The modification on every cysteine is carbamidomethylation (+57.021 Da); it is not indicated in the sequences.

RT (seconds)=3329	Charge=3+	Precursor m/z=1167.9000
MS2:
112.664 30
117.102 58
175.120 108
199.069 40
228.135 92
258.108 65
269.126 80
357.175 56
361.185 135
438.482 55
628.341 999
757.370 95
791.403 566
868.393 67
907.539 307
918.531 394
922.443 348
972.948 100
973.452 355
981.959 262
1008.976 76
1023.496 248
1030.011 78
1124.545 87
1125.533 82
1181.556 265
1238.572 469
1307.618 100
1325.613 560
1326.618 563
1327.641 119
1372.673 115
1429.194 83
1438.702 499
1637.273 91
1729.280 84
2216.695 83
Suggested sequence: IMKCDIDIRKDLYAN[Deamidated]NVLSGGTTMYPGIADR, low, 45% or IMKCDIDIRKDLYANNVLSGGTTMYPGIADR picked at isotope +1, very low, 20% or IMKCDIDIRKDLYANN[Deamidated]VLSGGTTMYPGIADR, very low, 20%
Labelled peaks under the best match:
- 628.341: y(6)
- 791.403: y(7)
- 1326.618: y(13) iso1
- 1325.613: y(13)
- 1438.702: y(14)
- 1238.572: y(12)
- 922.443: y(8)
- 1181.556: y(11)
- 1023.496: y(9)
- 361.185: y(3)
- 175.120: y(1)
- 1307.618: y(13)-H2O
- 1124.545: y(10)
- 1429.194: b(25)-NH3++
- 357.175: GIAD internal

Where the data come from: The material is from Homo sapiens. Fragmentation used: HCD.